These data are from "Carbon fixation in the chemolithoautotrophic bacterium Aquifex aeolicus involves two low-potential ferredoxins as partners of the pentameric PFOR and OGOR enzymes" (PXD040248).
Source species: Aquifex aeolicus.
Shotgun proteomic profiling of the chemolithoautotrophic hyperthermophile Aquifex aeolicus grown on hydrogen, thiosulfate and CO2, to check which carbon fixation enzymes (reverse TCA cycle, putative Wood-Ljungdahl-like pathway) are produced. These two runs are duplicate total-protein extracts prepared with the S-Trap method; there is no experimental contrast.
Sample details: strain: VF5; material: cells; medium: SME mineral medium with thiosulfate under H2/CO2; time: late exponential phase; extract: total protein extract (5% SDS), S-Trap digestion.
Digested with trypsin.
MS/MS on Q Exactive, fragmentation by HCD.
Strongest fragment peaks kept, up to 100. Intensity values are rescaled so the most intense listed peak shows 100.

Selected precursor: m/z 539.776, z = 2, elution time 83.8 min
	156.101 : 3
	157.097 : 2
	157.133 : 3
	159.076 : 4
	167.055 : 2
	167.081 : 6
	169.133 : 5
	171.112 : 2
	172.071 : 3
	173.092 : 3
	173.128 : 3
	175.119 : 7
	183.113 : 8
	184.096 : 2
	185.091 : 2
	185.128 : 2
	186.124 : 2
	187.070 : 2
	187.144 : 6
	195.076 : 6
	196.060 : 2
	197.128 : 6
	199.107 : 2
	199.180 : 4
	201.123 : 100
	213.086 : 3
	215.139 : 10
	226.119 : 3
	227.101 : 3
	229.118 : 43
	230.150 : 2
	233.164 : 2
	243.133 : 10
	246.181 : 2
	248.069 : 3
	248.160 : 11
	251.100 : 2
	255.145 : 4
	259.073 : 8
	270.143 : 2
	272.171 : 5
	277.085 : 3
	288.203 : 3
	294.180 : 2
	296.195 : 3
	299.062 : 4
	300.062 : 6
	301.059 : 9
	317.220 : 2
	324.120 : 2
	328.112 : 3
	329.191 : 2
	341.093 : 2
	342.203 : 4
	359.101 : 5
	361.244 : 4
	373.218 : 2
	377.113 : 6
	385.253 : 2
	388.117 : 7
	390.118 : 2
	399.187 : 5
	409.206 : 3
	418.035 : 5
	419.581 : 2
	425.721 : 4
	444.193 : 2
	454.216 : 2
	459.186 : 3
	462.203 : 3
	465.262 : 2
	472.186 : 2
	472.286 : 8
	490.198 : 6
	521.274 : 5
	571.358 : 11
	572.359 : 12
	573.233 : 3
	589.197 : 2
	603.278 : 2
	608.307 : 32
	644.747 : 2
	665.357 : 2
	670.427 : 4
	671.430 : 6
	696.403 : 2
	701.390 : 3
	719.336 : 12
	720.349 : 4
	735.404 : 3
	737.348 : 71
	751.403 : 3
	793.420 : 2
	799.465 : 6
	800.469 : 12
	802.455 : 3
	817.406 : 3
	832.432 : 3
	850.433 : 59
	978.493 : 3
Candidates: {"DLIESC(cam)ITK": "99%"}
Formula: C45H79N11O17S | Cleavages seen: 6 of 8 | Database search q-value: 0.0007 | Precursor neutral mass: 1077.537 Da
Assigned peaks:
248.160	y(2)
361.244	y(3)
521.274	y(4)
608.307	y(5)
737.348	y(6)
850.433	y(7)
425.721	y(7)^2+
229.118	b(2)
342.203	b(3)
230.150	y(2)-H2O
719.336	y(6)-H2O
201.123	a(2)
187.144	int(IT-CO)
197.128	int(IT-H2O)
215.139	int(IT)
243.133	int(IE)
248.069	int(SC(cam))
359.101	int(ESC(cam)-H2O)
377.113	int(ESC(cam))
462.203	int(SC(cam)IT)
490.198	int(IESC(cam))